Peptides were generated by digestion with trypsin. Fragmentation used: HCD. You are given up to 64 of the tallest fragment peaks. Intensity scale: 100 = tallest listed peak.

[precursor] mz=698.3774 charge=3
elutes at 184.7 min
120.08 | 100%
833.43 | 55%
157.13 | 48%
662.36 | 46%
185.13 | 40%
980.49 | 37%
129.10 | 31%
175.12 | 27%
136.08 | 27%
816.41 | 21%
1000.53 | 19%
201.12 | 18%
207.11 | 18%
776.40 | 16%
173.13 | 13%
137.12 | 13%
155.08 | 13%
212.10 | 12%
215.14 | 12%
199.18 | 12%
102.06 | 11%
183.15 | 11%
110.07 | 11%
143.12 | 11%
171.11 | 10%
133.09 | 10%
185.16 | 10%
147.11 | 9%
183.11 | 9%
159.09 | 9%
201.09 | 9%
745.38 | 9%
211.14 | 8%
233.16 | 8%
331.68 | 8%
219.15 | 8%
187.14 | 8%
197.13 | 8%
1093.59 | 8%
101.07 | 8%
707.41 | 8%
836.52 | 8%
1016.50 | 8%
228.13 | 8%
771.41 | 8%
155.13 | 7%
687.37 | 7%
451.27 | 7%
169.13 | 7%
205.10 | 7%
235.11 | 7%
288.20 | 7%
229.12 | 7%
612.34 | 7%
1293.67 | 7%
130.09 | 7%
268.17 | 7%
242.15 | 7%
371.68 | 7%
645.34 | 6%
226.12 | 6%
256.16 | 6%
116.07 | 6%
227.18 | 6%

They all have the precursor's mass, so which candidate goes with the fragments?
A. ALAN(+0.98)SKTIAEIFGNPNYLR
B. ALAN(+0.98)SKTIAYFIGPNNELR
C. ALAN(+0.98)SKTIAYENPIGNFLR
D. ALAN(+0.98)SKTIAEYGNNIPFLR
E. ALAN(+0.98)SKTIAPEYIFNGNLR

Final answer: A, ALAN(+0.98)SKTIAEIFGNPNYLR. Matched b and y fragment ions: 14 for A, 7 for B, 6 for C, 8 for D and 6 for E.

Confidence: high
Marked peaks: [(175.12, "y1"), (288.20, "y2"), (451.27, "y3"), (662.36, "y5"), (331.68, "y5++"), (776.40, "y6"), (833.43, "y7"), (980.49, "y8"), (1093.59, "y9"), (1293.67, "y11"), (185.13, "b2"), (256.16, "b3"), (687.37, "b7"), (1000.53, "b10"), (645.34, "y5-NH3"), (816.41, "y7-NH3"), (157.13, "a2"), (187.14, "TI-CO internal"), (197.13, "TI-H2O internal"), (201.09, "AE internal"), (205.10, "FG internal"), (212.10, "NP internal"), (215.14, "TI internal"), (102.06, "immonium E"), (120.08, "immonium F"), (136.08, "immonium Y")]